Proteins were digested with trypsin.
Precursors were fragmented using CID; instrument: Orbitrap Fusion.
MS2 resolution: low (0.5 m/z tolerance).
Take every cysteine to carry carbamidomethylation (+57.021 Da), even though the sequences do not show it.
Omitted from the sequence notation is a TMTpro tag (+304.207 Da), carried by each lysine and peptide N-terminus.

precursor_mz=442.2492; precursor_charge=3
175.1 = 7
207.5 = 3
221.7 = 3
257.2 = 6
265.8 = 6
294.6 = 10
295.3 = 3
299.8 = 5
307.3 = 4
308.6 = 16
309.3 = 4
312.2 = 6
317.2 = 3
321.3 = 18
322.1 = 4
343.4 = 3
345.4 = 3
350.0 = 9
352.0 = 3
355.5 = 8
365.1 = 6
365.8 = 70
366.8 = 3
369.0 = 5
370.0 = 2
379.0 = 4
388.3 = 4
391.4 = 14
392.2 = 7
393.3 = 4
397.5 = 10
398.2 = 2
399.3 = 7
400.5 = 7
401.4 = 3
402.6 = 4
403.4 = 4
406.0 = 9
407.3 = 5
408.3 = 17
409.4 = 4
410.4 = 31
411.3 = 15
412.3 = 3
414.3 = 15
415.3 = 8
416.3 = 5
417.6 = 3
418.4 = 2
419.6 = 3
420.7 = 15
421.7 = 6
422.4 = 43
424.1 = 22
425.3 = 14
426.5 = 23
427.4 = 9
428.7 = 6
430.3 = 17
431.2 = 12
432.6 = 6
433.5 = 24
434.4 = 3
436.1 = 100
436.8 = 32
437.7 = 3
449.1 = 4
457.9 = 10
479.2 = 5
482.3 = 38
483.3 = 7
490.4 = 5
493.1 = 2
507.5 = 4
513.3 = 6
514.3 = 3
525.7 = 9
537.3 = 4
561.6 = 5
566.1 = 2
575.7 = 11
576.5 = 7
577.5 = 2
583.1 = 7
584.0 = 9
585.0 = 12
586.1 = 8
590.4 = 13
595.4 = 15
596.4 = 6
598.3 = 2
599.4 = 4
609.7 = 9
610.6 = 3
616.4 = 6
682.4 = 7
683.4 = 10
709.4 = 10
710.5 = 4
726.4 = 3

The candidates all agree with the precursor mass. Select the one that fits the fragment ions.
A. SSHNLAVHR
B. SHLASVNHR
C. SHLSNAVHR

Candidate A.

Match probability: 99%
What each peak is: 175.1 is y1, 308.6 is b3²⁺, 365.8 is b4²⁺, 422.4 is b5²⁺, 424.1 is y7²⁺, 457.9 is b6²⁺, 482.3 is y4, 483.3 is y4 13C, 595.4 is y5, 596.4 is y5 13C, 616.4 is b3, 709.4 is y6, 710.5 is y6 13C